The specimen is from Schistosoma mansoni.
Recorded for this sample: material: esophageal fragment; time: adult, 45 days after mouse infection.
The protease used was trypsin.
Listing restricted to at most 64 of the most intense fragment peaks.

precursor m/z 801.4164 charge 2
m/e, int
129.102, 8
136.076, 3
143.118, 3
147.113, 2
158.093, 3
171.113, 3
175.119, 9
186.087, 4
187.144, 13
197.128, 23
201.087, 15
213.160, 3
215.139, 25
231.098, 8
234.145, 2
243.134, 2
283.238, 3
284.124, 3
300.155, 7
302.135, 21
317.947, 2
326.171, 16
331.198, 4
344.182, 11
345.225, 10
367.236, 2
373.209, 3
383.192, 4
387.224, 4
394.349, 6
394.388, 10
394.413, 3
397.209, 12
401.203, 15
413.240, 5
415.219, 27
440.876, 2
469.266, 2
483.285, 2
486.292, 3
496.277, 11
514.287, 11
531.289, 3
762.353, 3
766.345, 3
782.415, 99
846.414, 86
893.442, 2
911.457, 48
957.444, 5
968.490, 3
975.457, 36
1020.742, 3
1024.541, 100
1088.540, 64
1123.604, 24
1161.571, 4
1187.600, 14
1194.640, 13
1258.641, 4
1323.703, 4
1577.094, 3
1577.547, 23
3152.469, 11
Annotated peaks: 175.119 = y1 +R, 345.225 = y3 +GL, 531.289 = y5 +GE, 846.414 = y8 +PM[Oxidation]A, 975.457 = y9 +E, 1088.540 = y10 +I, 1187.600 = y11 +V, 1258.641 = y12 +A, 215.139 = b2 +LT, 344.182 = b3 +E, 415.219 = b4 +A, 514.287 = b5 +V, 158.093 = y1-NH3, 782.415 = y8-CH4SO, 911.457 = y9-CH4SO, 957.444 = y9-H2O, 1024.541 = y10-CH4SO, 1123.604 = y11-CH4SO, 1194.640 = y12-CH4SO, 197.128 = b2-H2O, 326.171 = b3-H2O, 397.209 = b4-H2O, 496.277 = b5-H2O, 187.144 = a2, 387.224 = a4, 486.292 = a5, 143.118 = internal AV-CO, 171.113 = internal AV, 201.087 = internal EA, 213.160 = internal VI, 231.098 = internal TE, 243.134 = internal IE, 284.124 = internal TEA-H2O, 300.155 = internal EAV, 302.135 = internal TEA, 401.203 = internal TEAV, 413.240 = internal EAVI
Sequence: LTEAVIEPM[Oxidation]AGEGLR
Est. probability: 99%
Mods: oxidation on M9; Elemental formula: C68H116N18O24S; Mass error: +3.2 ppm; Share of listed intensity explained: 86%; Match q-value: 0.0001; Precursor neutral mass: 1600.818 Da; Order not fixed by the main ion series: L1-T2, P8-A10, G11-E12, G13-L14